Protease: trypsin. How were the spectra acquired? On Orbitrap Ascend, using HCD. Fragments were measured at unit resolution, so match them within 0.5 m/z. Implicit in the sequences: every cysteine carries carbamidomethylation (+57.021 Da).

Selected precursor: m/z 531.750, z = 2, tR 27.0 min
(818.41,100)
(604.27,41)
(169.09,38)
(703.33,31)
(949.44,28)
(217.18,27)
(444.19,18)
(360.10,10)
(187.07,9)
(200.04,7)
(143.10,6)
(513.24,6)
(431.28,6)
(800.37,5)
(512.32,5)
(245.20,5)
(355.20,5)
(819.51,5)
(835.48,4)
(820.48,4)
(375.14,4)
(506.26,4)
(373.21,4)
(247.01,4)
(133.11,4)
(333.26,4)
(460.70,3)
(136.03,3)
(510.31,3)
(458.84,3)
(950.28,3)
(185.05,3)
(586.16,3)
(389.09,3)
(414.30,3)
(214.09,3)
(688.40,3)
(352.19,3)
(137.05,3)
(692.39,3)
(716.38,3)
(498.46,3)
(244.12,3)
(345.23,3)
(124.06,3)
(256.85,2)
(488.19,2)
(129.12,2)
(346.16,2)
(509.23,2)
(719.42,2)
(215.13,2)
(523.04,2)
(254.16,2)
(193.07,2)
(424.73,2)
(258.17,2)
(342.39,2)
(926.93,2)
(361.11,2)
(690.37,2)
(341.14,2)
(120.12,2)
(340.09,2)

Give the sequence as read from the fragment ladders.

The neutral mass calculated from the precursor m/z 531.750 and charge 2+ is 1061.485 Da.

y ladder (C-terminus first), start = water + proton (19.018):
y ion 185.05: +166.03 = a gap, not read here
y ion 373.21: +188.16 = a gap, perhaps G + M, or S + T
y ion 444.19: +70.98 = A
y ion 604.27: +160.08 = C(+57.02)
y ion 703.33: +99.06 = V
y ion 818.41: +115.08 = D
y ion 949.44: +131.03 = M
MH+ exceeds the last y ion by 113.05, corresponding to L/I

Series: b; read from: N-terminus; start: a proton (1.007):
b2 245.20: +244.19 = a gap, perhaps D + E, or F + P, or L/I + M, or M(+15.99) + P
b3 360.10: +114.90 = D
b ion 690.37: +330.27 = a gap, not read here
Difference between MH+ less water and the last b ion: 354.11 = a gap, not read here

Sequence with mass gaps: LMDVCA<188.16><166.03>. I and L are not distinguished.

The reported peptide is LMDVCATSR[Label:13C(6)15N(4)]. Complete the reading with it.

The gap of 188.16 is TS, calculated 188.080.
The gap of 166.03 is R[Label:13C(6)15N(4)], calculated 166.109.
The whole peptide comes to 1061.487 Da, against 1061.485 measured.

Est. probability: 0.99
Assignments:
y1	185.05
a2	217.18
b2	245.20
y2-H2O	254.16
y3-H2O	355.20
b3	360.10
b3 iso1	361.11
y3	373.21
a4	431.28
y4	444.19
y5	604.27
b6	690.37
y6	703.33
y7-H2O	800.37
y7	818.41
y7 iso1	819.51
y8	949.44
y8 iso1	950.28